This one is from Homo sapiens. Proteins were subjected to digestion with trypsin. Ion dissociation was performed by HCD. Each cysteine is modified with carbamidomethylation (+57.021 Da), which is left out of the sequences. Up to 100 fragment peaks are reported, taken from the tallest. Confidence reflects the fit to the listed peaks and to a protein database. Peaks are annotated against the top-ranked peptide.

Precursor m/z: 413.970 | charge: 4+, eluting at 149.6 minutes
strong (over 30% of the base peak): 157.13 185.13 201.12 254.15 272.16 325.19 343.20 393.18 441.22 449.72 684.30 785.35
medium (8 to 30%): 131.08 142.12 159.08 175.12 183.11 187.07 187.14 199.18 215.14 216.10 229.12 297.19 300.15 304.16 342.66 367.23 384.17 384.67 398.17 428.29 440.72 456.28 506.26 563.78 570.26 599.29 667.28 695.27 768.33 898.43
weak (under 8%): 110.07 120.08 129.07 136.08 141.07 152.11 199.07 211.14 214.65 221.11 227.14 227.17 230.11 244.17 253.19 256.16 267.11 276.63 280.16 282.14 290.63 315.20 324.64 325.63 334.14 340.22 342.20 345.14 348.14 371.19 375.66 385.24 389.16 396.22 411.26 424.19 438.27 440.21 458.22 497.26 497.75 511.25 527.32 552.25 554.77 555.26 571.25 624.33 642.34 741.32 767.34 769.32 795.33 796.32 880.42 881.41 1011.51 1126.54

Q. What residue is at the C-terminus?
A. Residue: arginine (R).

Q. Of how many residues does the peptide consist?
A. It has 15 residues.

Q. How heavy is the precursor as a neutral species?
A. 1651.851 Da [(m/z − 1.00728) × 4].

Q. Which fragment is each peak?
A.
785.35,y6
157.13,a2
393.18,y6^2+
684.30,y5
325.19,b4-18
449.72,y7^2+
254.15,b3-18
201.12,LS internal
185.13,b2
441.22,y3
343.20,b4
272.16,b3
175.12,y1
570.26,y4
898.43,y7
300.15,IAD internal
229.12,DL internal
342.66,y5^2+
304.16,y2
131.08,SA-28 internal
199.18,LL-28 internal
159.08,SA internal
384.67,y6-17^2+
440.72,y7-18^2+
187.07,AD internal
506.26,y8^2+
456.28,b5
384.17,y6-18^2+
216.10,TN internal
215.14,LT internal
187.14,LT-28 internal
183.11,LS-18 internal
768.33,y6-17
428.29,a5
563.78,y9^2+
599.29,y10^2+
667.28,y5-17
552.25,y4-18
227.17,LL internal
110.07,H immonium
141.07,SA-18 internal
497.26,y8-18^2+
458.22,LTNE internal
438.27,b5-18
276.63,y4-18^2+
642.34,b7
767.34,y6-18
267.11,EH internal
315.20,a4
334.14,y5-17^2+
424.19,y3-17
385.24,LSAI internal
497.75,y8-17^2+
555.26,y9-17^2+
624.33,b7-18
881.41,y7-17
554.77,y9-18^2+
527.32,b6
221.11,y3^2+
345.14,TNE internal
1011.51,y8
342.20,DLL internal
244.17,a3
880.42,y7-18
256.16,AIA internal
371.19,AIAD internal
1126.54,y9

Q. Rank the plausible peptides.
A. ALSAIADLLTNEHER
ID confidence: confident

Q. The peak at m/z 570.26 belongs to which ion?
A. The ion at m/z 570.26 is y4, corresponding to the last 4 residues (EHER), charge 1+.